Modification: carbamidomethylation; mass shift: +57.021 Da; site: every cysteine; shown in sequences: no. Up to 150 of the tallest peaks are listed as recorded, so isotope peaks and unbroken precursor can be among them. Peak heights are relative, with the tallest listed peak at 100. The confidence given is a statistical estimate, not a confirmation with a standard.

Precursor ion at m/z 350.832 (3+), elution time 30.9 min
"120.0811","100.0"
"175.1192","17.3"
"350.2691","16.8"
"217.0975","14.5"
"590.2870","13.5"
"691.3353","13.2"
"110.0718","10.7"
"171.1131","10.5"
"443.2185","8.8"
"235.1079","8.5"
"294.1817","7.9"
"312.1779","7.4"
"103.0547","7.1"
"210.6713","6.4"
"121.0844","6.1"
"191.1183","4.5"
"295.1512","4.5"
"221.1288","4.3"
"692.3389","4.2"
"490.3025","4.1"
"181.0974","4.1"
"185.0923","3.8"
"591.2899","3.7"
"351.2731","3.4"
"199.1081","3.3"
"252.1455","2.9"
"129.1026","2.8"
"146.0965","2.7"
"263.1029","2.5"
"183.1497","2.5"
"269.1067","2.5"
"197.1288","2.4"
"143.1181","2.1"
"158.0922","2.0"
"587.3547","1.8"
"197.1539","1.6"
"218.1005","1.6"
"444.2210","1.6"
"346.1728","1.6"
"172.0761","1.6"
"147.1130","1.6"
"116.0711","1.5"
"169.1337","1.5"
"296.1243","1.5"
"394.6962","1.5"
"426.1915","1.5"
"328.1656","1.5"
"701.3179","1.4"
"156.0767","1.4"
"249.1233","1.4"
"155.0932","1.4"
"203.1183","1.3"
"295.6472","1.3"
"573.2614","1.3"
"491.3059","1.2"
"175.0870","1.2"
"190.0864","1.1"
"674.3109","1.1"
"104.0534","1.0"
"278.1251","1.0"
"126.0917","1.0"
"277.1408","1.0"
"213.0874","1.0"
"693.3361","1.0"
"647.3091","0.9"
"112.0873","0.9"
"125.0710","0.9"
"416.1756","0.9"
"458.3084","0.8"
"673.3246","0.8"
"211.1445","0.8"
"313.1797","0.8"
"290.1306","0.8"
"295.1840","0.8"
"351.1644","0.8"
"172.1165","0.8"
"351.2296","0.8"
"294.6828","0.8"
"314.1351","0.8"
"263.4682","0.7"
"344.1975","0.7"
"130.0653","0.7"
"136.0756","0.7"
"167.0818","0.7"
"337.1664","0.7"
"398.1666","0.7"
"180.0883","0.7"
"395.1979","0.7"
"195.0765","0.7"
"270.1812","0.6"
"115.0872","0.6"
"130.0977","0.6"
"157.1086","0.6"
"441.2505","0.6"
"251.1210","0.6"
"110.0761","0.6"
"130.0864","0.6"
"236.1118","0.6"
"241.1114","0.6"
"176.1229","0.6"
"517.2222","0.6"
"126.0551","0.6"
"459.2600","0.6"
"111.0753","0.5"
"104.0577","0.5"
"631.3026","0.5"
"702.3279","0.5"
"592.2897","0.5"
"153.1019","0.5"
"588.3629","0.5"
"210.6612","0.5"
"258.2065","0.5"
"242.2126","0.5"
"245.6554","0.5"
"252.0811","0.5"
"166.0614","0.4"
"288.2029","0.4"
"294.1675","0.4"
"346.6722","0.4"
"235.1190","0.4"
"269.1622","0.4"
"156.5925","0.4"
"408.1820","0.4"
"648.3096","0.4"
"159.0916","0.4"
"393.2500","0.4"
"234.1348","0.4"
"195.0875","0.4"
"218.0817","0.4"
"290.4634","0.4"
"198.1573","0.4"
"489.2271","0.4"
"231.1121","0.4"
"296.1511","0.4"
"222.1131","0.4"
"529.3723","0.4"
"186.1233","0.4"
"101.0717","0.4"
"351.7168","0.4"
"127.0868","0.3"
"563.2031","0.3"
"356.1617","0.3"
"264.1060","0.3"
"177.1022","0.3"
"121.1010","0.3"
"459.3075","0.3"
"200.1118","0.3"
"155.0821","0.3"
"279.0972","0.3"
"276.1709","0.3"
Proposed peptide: FDPTFMHR [99%]
Modifications: none | Bond coverage: 6 of 7 | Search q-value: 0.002 | From protein: Ig-like domain-containing protein (A0A1I8I158) | Taxon: Macrostomum lignano | Precursor neutral mass: 1049.474 Da | Stretches of unproven order: F1-D2
Peak identities: 175.12 -> y1, 312.18 -> y2, 156.59 -> y2(2+), 443.22 -> y3, 222.11 -> y3(2+), 590.29 -> y4, 295.65 -> y4(2+), 691.34 -> y5, 346.17 -> y5(2+), 394.70 -> y6(2+), 263.47 -> y6(3+), 263.10 -> b2, 157.11 -> y1-H2O, 158.09 -> y1-NH3, 294.17 -> y2-H2O, 295.15 -> y2-NH3, 426.19 -> y3-NH3, 573.26 -> y4-NH3, 673.32 -> y5-H2O, 674.31 -> y5-NH3, 337.17 -> y5-H2O(2+), 235.11 -> a2, 171.11 -> int PT-CO, 181.10 -> int PT-H2O, 185.09 -> int DP-CO, 199.11 -> int PT, 213.09 -> int DP, 221.13 -> int TF-CO, 231.11 -> int TF-H2O, 241.11 -> int MH-CO, 249.12 -> int TF, 269.11 -> int MH, 296.12 -> int DPT-H2O, 314.14 -> int DPT, 416.18 -> int FMH, 517.22 -> int TFMH, 104.05 -> Imm-M, 110.07 -> Imm-H, 112.09 -> Imm-R-NH3, 120.08 -> Imm-F, 111.08 -> Imm-H isotope, 121.08 -> Imm-F isotope, 172.12 -> int PT-CO isotope, 176.12 -> y1 isotope, 200.11 -> int PT isotope, 236.11 -> a2 isotope, 264.11 -> b2 isotope, 296.15 -> y4(2+) isotope, 313.18 -> y2 isotope, 346.67 -> y5(2+) isotope, 395.20 -> y6(2+) isotope, 444.22 -> y3 isotope, 591.29 -> y4 isotope, 592.29 -> y4 2nd isotope, 692.34 -> y5 isotope, 693.34 -> y5 2nd isotope

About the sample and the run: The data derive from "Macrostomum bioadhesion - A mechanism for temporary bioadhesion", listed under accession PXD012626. Sample organism: Macrostomum lignano. Recorded for this sample: strain: DV1. Peptides were produced with trypsin as the protease. The instrument in this experiment was Q Exactive; ions were fragmented by HCD.